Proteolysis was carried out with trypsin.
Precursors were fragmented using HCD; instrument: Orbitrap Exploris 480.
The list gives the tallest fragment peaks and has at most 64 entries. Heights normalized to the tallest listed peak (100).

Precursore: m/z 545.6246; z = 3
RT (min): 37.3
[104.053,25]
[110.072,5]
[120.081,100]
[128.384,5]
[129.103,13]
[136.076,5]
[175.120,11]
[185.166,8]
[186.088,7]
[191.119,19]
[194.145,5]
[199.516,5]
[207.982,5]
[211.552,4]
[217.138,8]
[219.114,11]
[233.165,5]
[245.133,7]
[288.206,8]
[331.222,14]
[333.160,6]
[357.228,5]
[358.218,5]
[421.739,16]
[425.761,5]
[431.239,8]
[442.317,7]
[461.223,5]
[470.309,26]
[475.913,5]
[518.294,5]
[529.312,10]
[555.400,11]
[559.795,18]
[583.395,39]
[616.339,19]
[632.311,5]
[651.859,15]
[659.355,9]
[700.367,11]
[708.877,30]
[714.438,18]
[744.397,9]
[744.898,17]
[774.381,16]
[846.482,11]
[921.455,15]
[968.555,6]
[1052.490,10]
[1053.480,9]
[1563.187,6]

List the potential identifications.
FANAIFEPLWN[Deamidated]RR
Confidence: 98%

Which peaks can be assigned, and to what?
120.081 (immonium F), 175.120 (y_1), 186.088 (AN internal), 191.119 (a_2), 219.114 (b_2), 331.222 (y_2), 333.160 (b_3), 421.739 (y_6²⁺), 559.795 (y_8²⁺), 616.339 (y_9²⁺), 651.859 (y_10²⁺), 700.367 (y_11-NH3²⁺), 708.877 (y_11²⁺), 744.397 (y_12²⁺)

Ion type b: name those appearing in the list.
b2 and b3.

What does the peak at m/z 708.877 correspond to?
Peak at m/z 708.877, assigned y_11²⁺: the last 11 residues (NAIFEPLWNRR), charge 2+.

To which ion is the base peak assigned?
The m/z 120.081 peak is immonium F, meaning the immonium ion of phenylalanine.

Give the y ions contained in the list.
y1, y2, y6, y8, y9, y10, y11 and y12.